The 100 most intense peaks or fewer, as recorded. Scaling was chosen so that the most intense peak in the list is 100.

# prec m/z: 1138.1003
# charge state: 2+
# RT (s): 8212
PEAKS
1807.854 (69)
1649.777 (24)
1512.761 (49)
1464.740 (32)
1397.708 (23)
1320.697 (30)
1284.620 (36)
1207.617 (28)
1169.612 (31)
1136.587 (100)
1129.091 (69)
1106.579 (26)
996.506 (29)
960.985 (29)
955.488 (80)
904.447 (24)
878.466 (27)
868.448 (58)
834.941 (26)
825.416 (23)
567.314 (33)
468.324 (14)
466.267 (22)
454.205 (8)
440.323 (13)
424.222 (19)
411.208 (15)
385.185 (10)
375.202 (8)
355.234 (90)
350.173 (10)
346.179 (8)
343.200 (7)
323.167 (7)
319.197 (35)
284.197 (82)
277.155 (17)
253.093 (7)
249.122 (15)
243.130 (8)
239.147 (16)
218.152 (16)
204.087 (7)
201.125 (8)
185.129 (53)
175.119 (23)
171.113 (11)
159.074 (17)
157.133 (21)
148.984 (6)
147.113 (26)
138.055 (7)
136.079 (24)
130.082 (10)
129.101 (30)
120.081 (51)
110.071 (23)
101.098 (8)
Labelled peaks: y1 at 147.113, y2 at 218.152, y3 at 319.197, y4 at 466.267, y5 at 567.314, y8 at 868.448, y9 at 955.488, y11 at 1169.612, y13 at 1397.708, y14 at 1512.761, y15^2+ at 825.416, y17 at 1807.854, y17^2+ at 904.447, y18^2+ at 960.985, y19^2+ at 996.506, b2 at 185.129, b3 at 284.197, b4 at 355.234, b5 at 468.324, b9 at 878.466, b11 at 1106.579, b12 at 1207.617, b13 at 1320.697, b15 at 1464.740, y1-H2O at 129.101, y2-NH3 at 201.125, a2 at 157.133, a5 at 440.323, prec-H2O^2+ at 1129.091, int. VA at 171.113, int. FT at 249.122, int. HD at 253.093, int. AIGT at 343.200, int. PFT at 346.179, int. TFT at 350.173, Imm-H at 110.071, Imm-F at 120.081
Proposed peptide: ALVAIGTHDLDTISGPFTFTAK
Confidence: 0.99
Elemental formula: C104H163N25O32; Calculated mass: 2274.1896 Da; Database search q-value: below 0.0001; Organism: Gallus gallus; Measured neutral mass: 2274.186 Da; Order not fixed by the main ion series: A1-L2, G6-T7, L10-D11, P16-F17

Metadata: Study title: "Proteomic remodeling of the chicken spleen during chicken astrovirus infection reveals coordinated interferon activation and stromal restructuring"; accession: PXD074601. Species: Gallus gallus. Experimental condition: strain: specific-pathogen-free White Leghorn; material: spleen; time: 4 days post-infection. For digestion, trypsin was used. The experiment used Q Exactive as its mass spectrometer.